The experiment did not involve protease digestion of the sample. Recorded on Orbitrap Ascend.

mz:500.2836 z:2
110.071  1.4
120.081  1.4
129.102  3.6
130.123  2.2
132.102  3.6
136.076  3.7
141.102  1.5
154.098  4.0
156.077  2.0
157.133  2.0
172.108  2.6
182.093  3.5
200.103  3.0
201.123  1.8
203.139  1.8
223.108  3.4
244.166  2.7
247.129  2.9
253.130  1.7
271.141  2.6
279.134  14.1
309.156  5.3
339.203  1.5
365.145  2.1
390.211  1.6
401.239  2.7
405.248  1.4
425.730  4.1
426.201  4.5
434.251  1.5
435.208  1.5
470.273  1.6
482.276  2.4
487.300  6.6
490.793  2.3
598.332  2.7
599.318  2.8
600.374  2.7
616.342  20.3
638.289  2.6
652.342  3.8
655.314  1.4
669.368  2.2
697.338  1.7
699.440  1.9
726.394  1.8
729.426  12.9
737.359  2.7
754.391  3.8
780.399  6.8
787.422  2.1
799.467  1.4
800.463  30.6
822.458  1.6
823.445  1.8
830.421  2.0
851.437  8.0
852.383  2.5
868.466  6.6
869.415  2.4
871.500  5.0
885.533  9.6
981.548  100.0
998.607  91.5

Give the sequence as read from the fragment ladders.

Precursor: m/z 500.2836; charge: 2+; neutral mass: 998.553 Da.

y ions: C-terminus first, starting mass water plus a proton (19.018):
y1 132.102: +113.084 = L/I
y2 203.139: +71.037 = A
y4 487.300: +284.161 = possibly Q + R
y5 616.342: +129.042 = E
y6 729.426: +113.084 = L/I
y7 800.463: +71.037 = A
y8 871.500: +71.037 = A
From the final y ion to the whole peptide (MH+): 128.06 = Q

b fragments, read from the N-terminus, starting with one proton (1.007):
b2 200.103: +199.096 = possibly A + Q
b3 271.141: +71.038 = A
b ion 669.368: +398.227 = an open gap
b ion 868.466: +199.098 = possibly A + Q
From the final b ion to the full peptide (MH+, water subtracted): 113.08 = L/I

The complement of y 487.300 lies 156.10 from b 669.368: R
The complement of y 203.139 lies 128.06 from b 669.368: Q

The assignment is QAALERQAL, and calculation gives its mass as 998.551 Da. Caveat: nothing in these steps tells L from I.

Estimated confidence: 99%
Fragment ions:
mz,ion
132.102,y1
172.108,a2
182.093,b2-H2O
200.103,b2
203.139,y2
253.130,b3-H2O
271.141,b3
390.211,b7-H2O++
425.730,b8-H2O++
470.273,y4-NH3
487.300,y4
598.332,y5-H2O
599.318,y5-NH3
616.342,y5
652.342,b6-NH3
669.368,b6
729.426,y6
780.399,b7-NH3
800.463,y7
851.437,b8-NH3
868.466,b8
871.500,y8